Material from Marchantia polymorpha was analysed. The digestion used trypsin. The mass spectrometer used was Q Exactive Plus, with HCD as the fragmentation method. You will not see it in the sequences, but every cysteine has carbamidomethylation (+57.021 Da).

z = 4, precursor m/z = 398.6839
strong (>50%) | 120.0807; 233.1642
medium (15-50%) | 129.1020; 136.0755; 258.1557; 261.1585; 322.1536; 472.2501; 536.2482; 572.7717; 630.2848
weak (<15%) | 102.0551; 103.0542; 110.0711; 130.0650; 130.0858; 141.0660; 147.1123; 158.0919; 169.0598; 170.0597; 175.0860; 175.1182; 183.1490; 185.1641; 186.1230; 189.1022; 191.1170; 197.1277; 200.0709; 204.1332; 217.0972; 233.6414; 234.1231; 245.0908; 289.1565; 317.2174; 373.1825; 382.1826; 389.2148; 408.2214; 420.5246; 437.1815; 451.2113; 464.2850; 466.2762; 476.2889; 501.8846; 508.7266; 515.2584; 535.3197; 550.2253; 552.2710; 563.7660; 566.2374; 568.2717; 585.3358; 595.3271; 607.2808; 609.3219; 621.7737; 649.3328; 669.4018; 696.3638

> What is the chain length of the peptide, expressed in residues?
Residue count: 12.

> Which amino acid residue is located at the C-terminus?
K (lysine).

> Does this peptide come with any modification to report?
Yes. Modification entry: deamidation on N4.

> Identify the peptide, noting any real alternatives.
ANFN[+0.9840]DRYDEYRK 98%

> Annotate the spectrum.
  102.0551 imm E
  120.0807 imm F
  129.1020 y1-H2O
  130.0858 y1-NH3
  136.0755 imm Y
  147.1123 y1
  158.0919 a2
  169.0598 b2-NH3
  233.6414 y3²⁺
  289.1565 y4-H2O²⁺
  382.1826 y8³⁺
  420.5246 y9³⁺
  466.2762 y3
  515.2584 y7²⁺
  550.2253 internal N[+0.9840]DRY
  563.7660 y8-H2O²⁺
  572.7717 y8²⁺
  621.7737 y9-NH3²⁺
  630.2848 y9²⁺